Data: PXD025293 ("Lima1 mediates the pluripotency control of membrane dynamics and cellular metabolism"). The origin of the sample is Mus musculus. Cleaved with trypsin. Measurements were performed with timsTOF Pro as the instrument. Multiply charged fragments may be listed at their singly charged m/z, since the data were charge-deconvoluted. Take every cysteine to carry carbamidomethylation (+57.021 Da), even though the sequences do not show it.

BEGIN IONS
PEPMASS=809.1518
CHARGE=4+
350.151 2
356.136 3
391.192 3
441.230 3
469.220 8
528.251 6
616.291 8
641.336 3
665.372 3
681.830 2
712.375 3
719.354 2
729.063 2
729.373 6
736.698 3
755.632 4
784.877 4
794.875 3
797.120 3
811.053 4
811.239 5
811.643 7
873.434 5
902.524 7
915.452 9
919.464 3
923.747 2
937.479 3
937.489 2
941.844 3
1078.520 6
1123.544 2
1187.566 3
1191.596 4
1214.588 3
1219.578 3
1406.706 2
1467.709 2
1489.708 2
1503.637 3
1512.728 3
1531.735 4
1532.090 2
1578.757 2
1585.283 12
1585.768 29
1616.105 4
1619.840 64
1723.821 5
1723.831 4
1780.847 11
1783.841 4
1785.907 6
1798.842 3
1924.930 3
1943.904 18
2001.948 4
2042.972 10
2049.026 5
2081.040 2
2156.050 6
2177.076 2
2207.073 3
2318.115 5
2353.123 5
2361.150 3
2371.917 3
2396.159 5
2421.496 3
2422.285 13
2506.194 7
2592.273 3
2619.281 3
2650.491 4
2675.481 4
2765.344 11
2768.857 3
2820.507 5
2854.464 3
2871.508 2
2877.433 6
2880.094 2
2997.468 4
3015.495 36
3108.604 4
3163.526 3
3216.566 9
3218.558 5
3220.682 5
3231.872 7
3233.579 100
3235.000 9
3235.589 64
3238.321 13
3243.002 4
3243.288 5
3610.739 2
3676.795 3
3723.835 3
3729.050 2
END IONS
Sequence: AM(ox)HLFLWYLVYGHPAGHTGEQPALHSER
Assignment confidence: 0.99
Elemental formula: C149H213N41O39S | Calculated mass: 3232.5665 Da | Precursor mass error: +3.6 ppm | Explained intensity: 39% | Bond coverage: 18 of 27 | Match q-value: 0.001 | Source protein: General transcription factor 3C polypeptide 1 (Gtf3c1, Q8K284) | Position in protein: 802-829 | Order not fixed by the main ion series: A1-M2, H13-P14, A15-T18, G19-E20, Q21-P22, S26-R28
Ion assignments: 356.14 [b3], 391.19 [y3], 469.22 [b4], 528.25 [y4], 616.29 [b5], 641.34 [y5], 665.37 [b6-CH4SO], 712.38 [y6], 719.35 [y20+++], 729.37 [b6], 784.88 [y15-H2O++], 873.43 [y23+++], 915.45 [b7], 919.46 [y8-H2O], 937.49 [y8], 1078.52 [b8], 1123.54 [y10], 1191.60 [b9], 1489.71 [y14], 1723.82 [y16], 1780.85 [y17], 1943.90 [y18], 2042.97 [y19], 2156.05 [y20], 2361.15 [b21-CH4SO], 2765.34 [y24], 2997.47 [y26-H2O], 3015.50 [y26], 3233.58 [prec]